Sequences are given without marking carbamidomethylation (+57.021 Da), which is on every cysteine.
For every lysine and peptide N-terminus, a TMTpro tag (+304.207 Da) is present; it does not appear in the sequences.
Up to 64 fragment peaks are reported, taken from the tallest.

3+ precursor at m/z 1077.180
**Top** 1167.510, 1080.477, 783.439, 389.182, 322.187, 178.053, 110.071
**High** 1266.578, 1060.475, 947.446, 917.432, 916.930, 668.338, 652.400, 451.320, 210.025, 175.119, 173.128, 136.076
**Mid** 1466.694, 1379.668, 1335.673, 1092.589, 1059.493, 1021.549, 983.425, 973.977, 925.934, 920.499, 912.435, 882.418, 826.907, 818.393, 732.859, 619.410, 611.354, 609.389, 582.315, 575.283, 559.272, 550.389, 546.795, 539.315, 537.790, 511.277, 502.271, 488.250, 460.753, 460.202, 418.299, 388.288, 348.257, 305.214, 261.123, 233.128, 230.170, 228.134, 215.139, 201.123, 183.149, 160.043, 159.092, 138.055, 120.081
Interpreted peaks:
175.119	y1+ +R
322.187	y2+ +F
983.425	y8+
1080.477	y9+ +P
1167.510	y10+ +S
1266.578	y11+ +V
1379.668	y12+ +L
1466.694	y13+ +S
539.315	b2+ +SF
652.400	b3+ +L
783.439	b4+ +M
920.499	b5+ +H
460.753	b5++
1021.549	b6+ +T
511.277	b6++
1092.589	b7+ +A
546.795	b7++
582.315	b8++ +A
1335.673	b10+ +GD
668.338	b10++
732.859	b11++ +E
818.393	b14++ +GGG
882.418	b15++ +Q
925.934	b16++ +S
1060.475	y21-H2O++
502.271	b6-H2O++
537.790	b7-H2O++
916.930	b16-H2O++
917.432	b16-NH3++
173.128	int SL-CO
201.123	int SL
110.071	Imm-H
120.081	Imm-F
305.214	tag ion
Interpretation: SFLMHTAAGDEGGGQSLVSPGSCLEDFR
Confidence in the match: 99%
Elemental formula: C131[13C]7H214N36[15N]2O47S2; Monoisotopic mass: 3228.5141 Da; Backbone bonds with an ion: 18 of 27; Taxon: Mus musculus; Residues the ladder does not order: S1-F2, G9-D10, G21-D26

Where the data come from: Organisms in this study: Acyrthosiphon pisum and Mus musculus. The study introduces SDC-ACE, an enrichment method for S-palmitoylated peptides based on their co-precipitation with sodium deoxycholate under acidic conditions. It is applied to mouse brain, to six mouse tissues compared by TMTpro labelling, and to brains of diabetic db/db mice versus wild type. Conditions of this sample: material: tissue membrane protein fraction (pooled TMT mix of six tissues); tmt channels: kidney, heart, brain, liver, brown adipose tissue, white adipose tissue (2 replicates each), tissue mixture; extract: SDC-ACE enriched de-palmitoylated peptides; method: TMTpro labelling, high pH RP fractionation, Orbitrap Exploris 480, HCD; fraction: high pH fraction 04. Digestion of the proteins employed trypsin. Fragmentation | HCD.